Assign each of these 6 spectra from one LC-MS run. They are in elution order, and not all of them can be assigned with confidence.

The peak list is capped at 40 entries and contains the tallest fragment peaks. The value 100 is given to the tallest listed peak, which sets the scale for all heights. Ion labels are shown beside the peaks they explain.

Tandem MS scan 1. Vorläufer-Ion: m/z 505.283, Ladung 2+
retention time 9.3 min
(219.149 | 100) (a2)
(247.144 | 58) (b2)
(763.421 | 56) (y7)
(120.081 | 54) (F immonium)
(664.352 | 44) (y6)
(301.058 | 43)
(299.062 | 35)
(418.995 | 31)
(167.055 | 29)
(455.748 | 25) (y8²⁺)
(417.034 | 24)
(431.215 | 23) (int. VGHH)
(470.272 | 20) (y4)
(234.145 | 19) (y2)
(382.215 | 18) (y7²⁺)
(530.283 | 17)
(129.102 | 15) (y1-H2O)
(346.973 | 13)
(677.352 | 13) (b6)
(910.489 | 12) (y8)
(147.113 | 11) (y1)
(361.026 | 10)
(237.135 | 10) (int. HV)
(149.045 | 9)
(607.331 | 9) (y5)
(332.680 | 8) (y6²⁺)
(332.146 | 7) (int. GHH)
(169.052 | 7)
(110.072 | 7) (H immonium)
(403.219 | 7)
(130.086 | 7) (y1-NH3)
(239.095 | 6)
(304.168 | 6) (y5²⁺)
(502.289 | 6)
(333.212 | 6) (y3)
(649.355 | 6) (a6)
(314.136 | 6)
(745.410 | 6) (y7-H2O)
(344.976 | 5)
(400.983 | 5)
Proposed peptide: VFVGHHVSK (confidence 0.99)

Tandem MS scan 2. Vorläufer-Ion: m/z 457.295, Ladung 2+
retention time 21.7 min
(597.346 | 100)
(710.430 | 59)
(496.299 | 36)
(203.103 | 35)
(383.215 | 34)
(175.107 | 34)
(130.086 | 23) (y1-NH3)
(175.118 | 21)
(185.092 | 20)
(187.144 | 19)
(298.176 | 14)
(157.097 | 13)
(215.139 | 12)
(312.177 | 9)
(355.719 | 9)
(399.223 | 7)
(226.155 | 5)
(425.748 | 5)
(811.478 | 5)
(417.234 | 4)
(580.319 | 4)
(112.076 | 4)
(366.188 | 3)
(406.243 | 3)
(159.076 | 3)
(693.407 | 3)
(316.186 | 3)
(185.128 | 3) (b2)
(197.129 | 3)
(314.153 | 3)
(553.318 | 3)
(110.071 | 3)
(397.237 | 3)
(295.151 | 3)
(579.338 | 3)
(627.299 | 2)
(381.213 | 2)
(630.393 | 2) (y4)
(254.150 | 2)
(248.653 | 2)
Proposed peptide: LAVLQK[GG]K (confidence 0.80); or LAVLQKK[GG] (confidence 0.05)
The peaks do not settle the modification site.
Probably mixed in: TTITIAHR, charge 2, m/z 456.77; its peaks: y1 175.118, b2 203.103, y2 312.177, b3 316.186, y3 383.215, b4 417.234, y4 496.299, y5 597.346, y6 710.430, y7 811.478

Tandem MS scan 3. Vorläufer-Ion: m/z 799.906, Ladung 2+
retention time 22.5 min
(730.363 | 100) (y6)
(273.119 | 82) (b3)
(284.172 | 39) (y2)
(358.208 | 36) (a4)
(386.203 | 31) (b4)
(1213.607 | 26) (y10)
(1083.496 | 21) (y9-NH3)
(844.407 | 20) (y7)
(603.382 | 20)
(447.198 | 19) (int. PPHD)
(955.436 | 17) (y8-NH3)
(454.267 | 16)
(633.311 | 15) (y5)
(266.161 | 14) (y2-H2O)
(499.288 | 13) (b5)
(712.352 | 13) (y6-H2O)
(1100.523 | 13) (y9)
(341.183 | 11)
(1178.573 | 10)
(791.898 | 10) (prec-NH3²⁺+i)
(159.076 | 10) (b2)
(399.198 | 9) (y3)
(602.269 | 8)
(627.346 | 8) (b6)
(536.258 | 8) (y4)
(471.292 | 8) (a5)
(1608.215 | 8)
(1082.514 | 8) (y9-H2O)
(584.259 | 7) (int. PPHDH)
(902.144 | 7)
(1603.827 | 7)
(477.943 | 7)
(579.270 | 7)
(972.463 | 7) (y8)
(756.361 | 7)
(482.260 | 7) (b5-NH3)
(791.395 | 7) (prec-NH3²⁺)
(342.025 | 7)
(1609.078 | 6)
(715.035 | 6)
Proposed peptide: TGNILQQNPPHDHK (confidence 0.99)

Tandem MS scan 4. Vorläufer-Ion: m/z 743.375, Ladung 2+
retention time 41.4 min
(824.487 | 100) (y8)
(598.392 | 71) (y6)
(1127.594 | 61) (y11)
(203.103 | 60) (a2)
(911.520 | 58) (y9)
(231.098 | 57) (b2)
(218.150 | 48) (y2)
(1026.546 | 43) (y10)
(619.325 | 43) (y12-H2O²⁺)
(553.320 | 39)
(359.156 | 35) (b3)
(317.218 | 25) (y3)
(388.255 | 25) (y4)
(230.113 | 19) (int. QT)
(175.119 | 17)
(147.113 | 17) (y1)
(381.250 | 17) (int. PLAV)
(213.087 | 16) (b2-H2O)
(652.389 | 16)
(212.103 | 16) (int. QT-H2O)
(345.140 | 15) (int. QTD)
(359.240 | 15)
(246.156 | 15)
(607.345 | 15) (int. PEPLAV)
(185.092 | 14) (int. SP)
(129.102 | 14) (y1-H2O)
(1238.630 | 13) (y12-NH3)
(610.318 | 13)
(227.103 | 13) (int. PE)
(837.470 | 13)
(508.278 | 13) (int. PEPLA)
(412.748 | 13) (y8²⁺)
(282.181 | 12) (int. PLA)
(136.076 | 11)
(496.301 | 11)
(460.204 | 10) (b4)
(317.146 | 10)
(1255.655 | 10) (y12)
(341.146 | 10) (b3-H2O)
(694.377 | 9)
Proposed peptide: TEQTDSPEPLAVAK (confidence 0.99)

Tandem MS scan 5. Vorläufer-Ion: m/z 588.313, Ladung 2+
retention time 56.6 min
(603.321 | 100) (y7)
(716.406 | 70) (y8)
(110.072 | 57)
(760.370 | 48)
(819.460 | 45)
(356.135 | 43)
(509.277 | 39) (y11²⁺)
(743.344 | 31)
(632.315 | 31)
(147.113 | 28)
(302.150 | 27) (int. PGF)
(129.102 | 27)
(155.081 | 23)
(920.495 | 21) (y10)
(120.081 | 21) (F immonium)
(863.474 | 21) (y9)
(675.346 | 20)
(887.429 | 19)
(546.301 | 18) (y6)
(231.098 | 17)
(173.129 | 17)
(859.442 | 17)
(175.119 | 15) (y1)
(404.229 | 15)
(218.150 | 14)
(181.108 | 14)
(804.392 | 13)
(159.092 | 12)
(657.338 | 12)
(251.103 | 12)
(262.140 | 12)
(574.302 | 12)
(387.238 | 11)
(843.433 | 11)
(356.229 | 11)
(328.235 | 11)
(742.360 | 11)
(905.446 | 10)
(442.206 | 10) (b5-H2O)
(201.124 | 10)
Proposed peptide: TGPGFLGGGASVR (confidence 0.99)

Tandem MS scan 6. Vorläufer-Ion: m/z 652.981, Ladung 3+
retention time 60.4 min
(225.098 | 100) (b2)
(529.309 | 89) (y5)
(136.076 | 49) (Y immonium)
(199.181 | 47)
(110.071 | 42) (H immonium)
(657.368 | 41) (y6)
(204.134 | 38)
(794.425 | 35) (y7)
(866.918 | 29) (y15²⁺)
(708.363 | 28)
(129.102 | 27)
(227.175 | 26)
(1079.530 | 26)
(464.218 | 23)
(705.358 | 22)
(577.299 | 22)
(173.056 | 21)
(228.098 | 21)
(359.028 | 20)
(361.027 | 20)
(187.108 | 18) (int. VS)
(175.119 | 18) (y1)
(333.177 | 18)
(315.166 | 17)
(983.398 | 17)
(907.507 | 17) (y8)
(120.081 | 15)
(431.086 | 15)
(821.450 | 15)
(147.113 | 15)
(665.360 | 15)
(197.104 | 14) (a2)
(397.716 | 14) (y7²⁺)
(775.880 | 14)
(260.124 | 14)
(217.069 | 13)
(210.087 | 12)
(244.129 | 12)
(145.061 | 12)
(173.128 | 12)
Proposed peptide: SHSEMDLSYLHQPAVSR (confidence 0.90)

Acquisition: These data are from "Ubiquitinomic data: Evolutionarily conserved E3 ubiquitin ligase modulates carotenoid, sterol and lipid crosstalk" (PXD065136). Derived from Phaffia rhodozyma. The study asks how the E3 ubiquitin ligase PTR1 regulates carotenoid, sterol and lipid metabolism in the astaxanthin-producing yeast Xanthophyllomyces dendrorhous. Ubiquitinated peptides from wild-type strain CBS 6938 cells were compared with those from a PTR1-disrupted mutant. Experimental condition: strain: CBS 6938; genotype: wild type; material: cells; time: 12 h culture; extract: K-ε-GG ubiquitin remnant peptide enrichment. Enzymatic digestion was performed using trypsin. Instrument = Q Exactive HF-X; fragmentation = HCD.